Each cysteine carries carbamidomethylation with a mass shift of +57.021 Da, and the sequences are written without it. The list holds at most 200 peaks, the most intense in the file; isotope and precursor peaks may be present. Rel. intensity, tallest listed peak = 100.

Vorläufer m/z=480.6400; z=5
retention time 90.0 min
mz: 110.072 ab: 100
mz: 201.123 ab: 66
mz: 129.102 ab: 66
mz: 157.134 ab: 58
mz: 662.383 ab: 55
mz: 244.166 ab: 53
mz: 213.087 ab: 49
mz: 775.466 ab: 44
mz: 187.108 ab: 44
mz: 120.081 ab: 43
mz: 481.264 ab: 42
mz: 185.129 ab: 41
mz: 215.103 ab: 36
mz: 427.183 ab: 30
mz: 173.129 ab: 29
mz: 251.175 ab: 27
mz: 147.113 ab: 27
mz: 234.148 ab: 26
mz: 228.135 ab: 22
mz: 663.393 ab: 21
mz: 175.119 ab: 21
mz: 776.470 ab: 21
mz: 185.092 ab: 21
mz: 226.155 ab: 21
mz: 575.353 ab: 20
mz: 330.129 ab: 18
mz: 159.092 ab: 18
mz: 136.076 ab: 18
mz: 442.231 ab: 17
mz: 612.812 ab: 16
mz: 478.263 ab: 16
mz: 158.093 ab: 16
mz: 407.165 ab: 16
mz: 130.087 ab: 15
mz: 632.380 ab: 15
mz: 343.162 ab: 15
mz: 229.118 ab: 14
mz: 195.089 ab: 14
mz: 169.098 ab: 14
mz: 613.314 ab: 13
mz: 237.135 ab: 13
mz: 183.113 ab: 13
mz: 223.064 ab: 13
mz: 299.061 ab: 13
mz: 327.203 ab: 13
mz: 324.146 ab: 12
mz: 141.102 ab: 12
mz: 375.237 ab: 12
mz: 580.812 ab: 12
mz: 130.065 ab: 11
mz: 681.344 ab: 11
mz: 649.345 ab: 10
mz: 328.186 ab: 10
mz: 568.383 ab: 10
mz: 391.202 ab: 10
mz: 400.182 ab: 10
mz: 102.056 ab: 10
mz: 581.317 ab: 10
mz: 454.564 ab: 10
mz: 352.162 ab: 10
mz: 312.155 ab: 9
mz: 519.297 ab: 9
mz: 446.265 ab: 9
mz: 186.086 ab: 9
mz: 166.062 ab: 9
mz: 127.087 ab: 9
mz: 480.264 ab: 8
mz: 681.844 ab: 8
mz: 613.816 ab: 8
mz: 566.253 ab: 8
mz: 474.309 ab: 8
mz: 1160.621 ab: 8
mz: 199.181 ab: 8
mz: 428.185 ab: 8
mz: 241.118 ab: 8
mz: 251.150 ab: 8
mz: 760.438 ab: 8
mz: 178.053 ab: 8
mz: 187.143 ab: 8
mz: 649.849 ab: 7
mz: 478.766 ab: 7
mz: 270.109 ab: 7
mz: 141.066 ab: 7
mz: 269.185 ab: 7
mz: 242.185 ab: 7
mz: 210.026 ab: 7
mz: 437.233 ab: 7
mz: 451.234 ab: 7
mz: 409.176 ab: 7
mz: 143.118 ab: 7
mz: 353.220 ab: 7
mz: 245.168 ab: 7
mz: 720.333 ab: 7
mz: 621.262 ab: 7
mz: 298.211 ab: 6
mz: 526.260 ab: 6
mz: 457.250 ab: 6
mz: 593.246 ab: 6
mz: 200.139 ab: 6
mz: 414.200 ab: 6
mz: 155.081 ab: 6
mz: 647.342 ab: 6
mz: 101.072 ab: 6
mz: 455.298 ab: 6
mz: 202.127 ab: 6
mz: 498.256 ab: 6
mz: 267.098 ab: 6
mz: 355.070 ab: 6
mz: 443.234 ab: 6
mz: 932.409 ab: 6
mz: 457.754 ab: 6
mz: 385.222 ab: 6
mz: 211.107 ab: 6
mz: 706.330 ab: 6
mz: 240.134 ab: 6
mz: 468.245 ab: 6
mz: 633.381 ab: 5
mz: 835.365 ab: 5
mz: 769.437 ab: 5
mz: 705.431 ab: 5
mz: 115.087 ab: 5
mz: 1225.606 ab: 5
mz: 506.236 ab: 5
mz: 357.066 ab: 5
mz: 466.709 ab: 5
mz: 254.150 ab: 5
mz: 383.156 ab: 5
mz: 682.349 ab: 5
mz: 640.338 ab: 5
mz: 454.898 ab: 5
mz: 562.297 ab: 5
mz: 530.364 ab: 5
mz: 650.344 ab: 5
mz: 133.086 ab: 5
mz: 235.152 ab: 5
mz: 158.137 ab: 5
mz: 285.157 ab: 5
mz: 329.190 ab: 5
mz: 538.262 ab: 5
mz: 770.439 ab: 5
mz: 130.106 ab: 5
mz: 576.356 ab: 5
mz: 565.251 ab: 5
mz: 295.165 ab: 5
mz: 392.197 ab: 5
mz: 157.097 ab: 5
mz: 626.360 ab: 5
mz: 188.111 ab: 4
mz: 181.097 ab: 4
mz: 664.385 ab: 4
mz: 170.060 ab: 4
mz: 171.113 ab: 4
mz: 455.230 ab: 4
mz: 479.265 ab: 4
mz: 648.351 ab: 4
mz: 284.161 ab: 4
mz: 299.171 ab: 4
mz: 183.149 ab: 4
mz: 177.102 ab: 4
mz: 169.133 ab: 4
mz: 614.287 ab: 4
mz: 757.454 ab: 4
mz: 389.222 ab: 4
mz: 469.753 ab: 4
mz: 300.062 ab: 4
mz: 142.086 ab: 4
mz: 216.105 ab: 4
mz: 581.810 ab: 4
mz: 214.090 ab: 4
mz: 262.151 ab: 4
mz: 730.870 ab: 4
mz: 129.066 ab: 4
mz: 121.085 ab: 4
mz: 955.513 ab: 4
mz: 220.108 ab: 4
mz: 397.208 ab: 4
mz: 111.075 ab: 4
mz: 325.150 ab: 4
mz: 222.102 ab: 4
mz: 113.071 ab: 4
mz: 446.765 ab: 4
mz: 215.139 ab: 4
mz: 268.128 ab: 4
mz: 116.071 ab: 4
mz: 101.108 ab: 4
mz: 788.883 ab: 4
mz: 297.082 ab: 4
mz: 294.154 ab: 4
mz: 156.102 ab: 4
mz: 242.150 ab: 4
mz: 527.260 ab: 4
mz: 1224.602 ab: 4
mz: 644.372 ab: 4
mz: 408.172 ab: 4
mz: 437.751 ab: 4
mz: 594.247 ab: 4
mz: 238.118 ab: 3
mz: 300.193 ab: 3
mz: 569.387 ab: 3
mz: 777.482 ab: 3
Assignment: VDINAPDVDVHGPDWHLKM[+15.9949]PK
ID confidence: 99%
Precursor error: -4.3 ppm; Backbone bonds with an ion: 13 of 20; Protein's organism: Homo sapiens; Order not fixed by the main ion series: V1-D2, A5-D9, G12-D14
Peak assignments: K immonium (101.11); H immonium (110.07); H immonium+i (111.08); y1-H2O (129.10); y1-NH3 (130.09); y1-H2O+i (130.11); y1 (147.11); W immonium (159.09); a2 (187.11); a2+i (188.11); b2 (215.10); b2+i (216.11); y2-H2O (226.16); y2 (244.17); y2+i (245.17); internal GPD (270.11); internal VHG (294.15); internal INA (299.17); a3 (300.19); internal PDV (312.16); y3-CH4SO (327.20); b3 (328.19); b3+i (329.19); internal DVD (330.13); internal DIN (343.16); internal DVH (352.16); y6²⁺ (385.22); internal LKM[+15.9949] (389.22); y3 (391.20); internal HGPD (407.17); internal HGPD+i (408.17); internal DINA (414.20); internal PDVD (427.18); internal PDVD+i (428.19); internal WHL (437.23); b4 (442.23); b4+i (443.23); y7-CH4SO²⁺ (446.27); y7-CH4SO²⁺+i (446.77); y11³⁺ (454.56); y11³⁺+i (454.90); y11³⁺+2i (455.23); y4-CH4SO (455.30); y7-NH3²⁺ (469.75); y7²⁺ (478.26); y7²⁺+i (478.77); y7²⁺+2i (479.27); y4 (519.30); y5-CH4SO (568.38); y5-CH4SO+i (569.39); y10-CH4SO²⁺ (580.81); y10-CH4SO²⁺+i (581.32); y10²⁺ (612.81); y10²⁺+i (613.31); y10²⁺+2i (613.82); y5 (632.38); y5+i (633.38); y11-CH4SO²⁺ (649.35); y11-CH4SO²⁺+i (649.85); y11²⁺ (681.34); y11²⁺+i (681.84); y11²⁺+2i (682.35); y12²⁺ (730.87); y6 (769.44); y6+i (770.44); y7 (955.51); y10-CH4SO (1160.62)

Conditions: Organism: Homo sapiens. Protein digestion was performed with trypsin. The experiment used HCD for fragmentation.